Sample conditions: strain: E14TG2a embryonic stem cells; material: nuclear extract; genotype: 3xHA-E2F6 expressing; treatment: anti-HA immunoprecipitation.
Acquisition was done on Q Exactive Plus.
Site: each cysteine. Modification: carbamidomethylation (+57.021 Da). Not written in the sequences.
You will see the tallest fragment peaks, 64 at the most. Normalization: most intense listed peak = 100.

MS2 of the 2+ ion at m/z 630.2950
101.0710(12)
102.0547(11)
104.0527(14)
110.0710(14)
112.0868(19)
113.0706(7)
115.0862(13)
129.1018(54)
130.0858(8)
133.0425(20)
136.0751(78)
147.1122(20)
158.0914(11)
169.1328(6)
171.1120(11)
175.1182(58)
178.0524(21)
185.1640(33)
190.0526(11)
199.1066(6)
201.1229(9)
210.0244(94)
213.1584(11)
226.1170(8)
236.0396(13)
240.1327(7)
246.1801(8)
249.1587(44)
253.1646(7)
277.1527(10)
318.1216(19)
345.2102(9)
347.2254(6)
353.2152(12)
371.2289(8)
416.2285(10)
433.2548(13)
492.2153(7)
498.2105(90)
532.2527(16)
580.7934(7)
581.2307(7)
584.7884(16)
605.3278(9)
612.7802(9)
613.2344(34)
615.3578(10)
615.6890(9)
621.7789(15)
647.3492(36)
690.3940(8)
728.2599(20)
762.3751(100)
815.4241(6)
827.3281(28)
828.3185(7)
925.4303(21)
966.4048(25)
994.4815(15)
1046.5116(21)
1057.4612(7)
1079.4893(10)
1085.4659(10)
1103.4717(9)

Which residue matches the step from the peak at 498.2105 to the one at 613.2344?
The distance between the peaks is 115.0239, which fits the residue mass of aspartate (D), 115.0269.

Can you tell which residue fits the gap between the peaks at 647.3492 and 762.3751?
The match is aspartate (D): gap 115.0259, residue mass 115.0269.

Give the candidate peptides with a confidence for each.
YLRVDDYCR
Conf.: 99%
Other possibilities: none in contention

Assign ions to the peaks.
ion	m/z
y1	175.1182
y3	498.2105
y4	613.2344
y5	728.2599
y6	827.3281
y7++	492.2153
b2	277.1527
b3	433.2548
b5	647.3492
b6	762.3751
b7	925.4303
b8	1085.4659
y1-NH3	158.0914
y2-NH3	318.1216
y7-NH3	966.4048
y8-NH3	1079.4893
b3-NH3	416.2285
a2	249.1587
a8	1057.4612
precursor-NH3++	621.7789
imm R-NH3	112.0868
imm C(cam)	133.0425
imm Y	136.0751
y6 iso1	828.3185

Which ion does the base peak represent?
Ion b6 is the peak at m/z 762.3751: the first 6 residues (YLRVDD), charge 1+.